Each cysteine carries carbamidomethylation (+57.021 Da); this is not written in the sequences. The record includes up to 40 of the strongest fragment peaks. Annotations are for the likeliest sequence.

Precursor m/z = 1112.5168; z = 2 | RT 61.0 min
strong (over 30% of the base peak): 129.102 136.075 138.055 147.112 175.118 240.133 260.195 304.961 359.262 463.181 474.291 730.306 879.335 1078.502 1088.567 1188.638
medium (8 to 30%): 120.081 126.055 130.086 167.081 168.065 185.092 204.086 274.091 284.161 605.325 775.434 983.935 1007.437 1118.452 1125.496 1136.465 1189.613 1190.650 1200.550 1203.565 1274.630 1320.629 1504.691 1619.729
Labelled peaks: y1+ +K (147.112) | y2+ +L (260.195) | y3+ +V (359.262) | y4+ +N(+0.98) (474.291) | y5+ +M (605.325) | y7+ +GL (775.434) | y10+ +PSE (1088.567) | y11+ +D (1203.565) | y12+ +A (1274.630) | y14+ +TE (1504.691) | y18++ (983.935) | b10+ (1136.465) | b15+ (1619.729) | y1-H2O+ (129.102) | y1-NH3+ (130.086) | b2-H2O+ (240.133) | b10-H2O+ (1118.452) | int PS-H2O (167.081) | int PS (185.092) | int PSYD (463.181) | imm. Y (136.075)
Likeliest peptide: EKPSYDTEADPSEGLMN(+0.98)VLK (0.99)
Modifications: deamidation on N17 | Matched intensity: 61% | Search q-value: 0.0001 | Source protein: Calcyclin-binding protein (Cacybp, Q9CXW3) | Position in protein: 178-197 | Taxon: Mus musculus | Order not fixed by the main ion series: E1-K2, P3-D6, T7-E8, P11-E13, G14-L15

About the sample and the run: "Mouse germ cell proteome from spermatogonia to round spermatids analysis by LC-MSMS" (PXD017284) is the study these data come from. The sample under study is from Mus musculus. Recorded for this sample: material: male germ cells; fraction: fraction 1. Digestion was done with trypsin. Tandem mass spectra were obtained on Q Exactive HF by means of HCD fragmentation.